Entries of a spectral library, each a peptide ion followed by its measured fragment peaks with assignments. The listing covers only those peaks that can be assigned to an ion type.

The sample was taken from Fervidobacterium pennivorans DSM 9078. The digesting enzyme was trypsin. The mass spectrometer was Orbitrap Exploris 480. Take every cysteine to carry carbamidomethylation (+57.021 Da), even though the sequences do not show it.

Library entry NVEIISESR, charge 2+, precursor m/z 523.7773
173.128 = 0.262 <int. IS-CO>
175.119 = 0.286 <y1>
183.114 = 0.073 <int. IS-H2O>
186.124 = 1.000 <a2>
201.123 = 0.148 <int. IS>
214.118 = 0.364 <b2>
262.151 = 0.177 <y2>
343.161 = 0.191 <b3>
478.224 = 0.230 <y4>
591.309 = 0.372 <y5>
704.393 = 0.351 <y6>
815.422 = 0.097 <y7-H2O>
833.435 = 0.863 <y7>
Estimated confidence: 0.99

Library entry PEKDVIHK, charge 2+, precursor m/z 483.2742
129.102 = 1.000 <y1-H2O>
130.086 = 0.403 <y1-NH3>
147.113 = 0.545 <y1>
199.108 = 0.783 <a2>
227.102 = 0.485 <b2>
251.150 = 0.091 <int. IH>
266.161 = 0.376 <y2-H2O>
284.171 = 0.623 <y2>
397.255 = 0.107 <y3>
410.220 = 0.161 <b7++>
470.223 = 0.127 <b4>
496.325 = 0.131 <y4>
569.292 = 0.169 <b5>
593.340 = 0.252 <y5-H2O>
611.351 = 0.320 <y5>
682.377 = 0.162 <b6>
721.435 = 0.093 <y6-H2O>
739.445 = 0.543 <y6>
819.436 = 0.154 <b7>
850.477 = 0.136 <y7-H2O>
868.489 = 0.450 <y7>
Estimated confidence: 0.99